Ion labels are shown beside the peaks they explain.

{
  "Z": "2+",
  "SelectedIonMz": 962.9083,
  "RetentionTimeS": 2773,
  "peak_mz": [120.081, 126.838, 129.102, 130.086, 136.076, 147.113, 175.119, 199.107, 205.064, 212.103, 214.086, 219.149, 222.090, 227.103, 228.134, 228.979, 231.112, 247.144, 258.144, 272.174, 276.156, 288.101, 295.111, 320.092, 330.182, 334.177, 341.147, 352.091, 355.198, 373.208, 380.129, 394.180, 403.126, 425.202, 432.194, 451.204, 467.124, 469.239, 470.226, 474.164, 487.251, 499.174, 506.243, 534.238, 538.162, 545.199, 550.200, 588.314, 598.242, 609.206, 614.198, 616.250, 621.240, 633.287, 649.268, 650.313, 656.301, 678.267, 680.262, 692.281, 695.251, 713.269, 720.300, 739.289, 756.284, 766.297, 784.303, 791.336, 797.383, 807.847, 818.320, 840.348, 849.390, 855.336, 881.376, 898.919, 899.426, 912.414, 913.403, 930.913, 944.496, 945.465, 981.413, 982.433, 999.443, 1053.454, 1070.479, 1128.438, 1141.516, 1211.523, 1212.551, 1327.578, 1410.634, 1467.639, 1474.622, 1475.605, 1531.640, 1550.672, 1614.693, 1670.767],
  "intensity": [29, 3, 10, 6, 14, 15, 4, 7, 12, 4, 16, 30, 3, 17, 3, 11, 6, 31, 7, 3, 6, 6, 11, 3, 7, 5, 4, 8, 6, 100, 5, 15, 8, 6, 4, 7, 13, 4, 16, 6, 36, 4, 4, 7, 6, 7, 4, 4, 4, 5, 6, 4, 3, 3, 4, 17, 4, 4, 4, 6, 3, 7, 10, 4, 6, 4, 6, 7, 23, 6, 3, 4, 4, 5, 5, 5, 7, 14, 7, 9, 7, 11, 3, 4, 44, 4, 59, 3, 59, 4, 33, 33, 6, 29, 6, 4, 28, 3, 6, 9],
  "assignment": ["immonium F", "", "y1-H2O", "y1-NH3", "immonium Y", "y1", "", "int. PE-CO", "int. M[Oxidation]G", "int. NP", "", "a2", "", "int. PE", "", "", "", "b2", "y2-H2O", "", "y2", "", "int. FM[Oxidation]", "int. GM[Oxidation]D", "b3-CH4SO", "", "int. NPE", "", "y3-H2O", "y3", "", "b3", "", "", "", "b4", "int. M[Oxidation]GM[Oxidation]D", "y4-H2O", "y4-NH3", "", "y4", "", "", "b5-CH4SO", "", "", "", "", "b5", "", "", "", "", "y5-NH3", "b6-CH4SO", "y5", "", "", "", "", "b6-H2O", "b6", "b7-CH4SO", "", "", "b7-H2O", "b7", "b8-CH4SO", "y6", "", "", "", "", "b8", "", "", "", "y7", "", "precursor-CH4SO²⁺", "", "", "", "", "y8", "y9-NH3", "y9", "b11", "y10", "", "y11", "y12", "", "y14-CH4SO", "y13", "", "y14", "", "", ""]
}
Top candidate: VFM[Oxidation]GM[Oxidation]DAAASDFYNPEK (99%)
PTMs: oxidation on M3 and oxidation on M5
Elemental formula: C84H121N19O29S2
Theoretical neutral mass: 1923.8019 Da
Precursor error: +0.1 ppm
Bond coverage: 15 of 16
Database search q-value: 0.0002
Precursor neutral mass: 1923.802 Da

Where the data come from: Conditions of this sample: organism: Metallosphaera javensis and Candidatus Micrarchaeota ARM-1; material: whole cells; treatment: co-culture with symbiont ARM-1. Proteolysis: trypsin. Fragmentation by HCD; spectra measured on Orbitrap Exploris 480.